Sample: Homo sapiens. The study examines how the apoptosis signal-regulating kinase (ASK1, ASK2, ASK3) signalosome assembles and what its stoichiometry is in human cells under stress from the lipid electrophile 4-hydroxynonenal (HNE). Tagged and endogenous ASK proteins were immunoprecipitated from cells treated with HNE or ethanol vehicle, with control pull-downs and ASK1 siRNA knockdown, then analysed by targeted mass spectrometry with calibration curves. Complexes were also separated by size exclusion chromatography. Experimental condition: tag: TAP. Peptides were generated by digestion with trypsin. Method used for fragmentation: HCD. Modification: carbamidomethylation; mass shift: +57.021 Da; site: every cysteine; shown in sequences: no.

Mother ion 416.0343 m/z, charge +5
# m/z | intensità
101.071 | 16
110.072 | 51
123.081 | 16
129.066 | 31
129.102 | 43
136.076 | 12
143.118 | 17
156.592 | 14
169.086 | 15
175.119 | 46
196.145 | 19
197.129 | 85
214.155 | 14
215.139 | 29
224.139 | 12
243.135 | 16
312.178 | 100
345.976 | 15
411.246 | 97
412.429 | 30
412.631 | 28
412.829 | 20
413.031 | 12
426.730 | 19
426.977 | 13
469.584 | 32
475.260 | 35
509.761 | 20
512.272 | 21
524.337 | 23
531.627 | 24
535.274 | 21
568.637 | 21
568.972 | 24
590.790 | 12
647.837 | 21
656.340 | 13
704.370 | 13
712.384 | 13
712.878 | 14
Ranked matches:
- QILEGLKYLHDNQIVHR (99%)
Modifications: none | Molecular formula: C93H150N28O26 | Precursor mass error: +3.6 ppm | Protein's organism: Homo sapiens | Measured neutral mass: 2075.135 Da
Peak assignments:
ion	m/z
y2	312.178
y3	411.246
Imm-H	110.072
y1	175.119
precursor-H2O^5	412.429
internal LE-CO	215.139
precursor-NH3^5	412.631
y13+++	531.627
y10++	647.837
precursor-NH3^5 isotope	412.829
y8++	509.761
a1	101.071
internal LE	243.135
a2	214.155
y2++	156.592
b12++	712.878
b12-NH3++	704.370
precursor-NH3^5 2nd isotope	413.031
b2-H2O	224.139
Imm-Y	136.076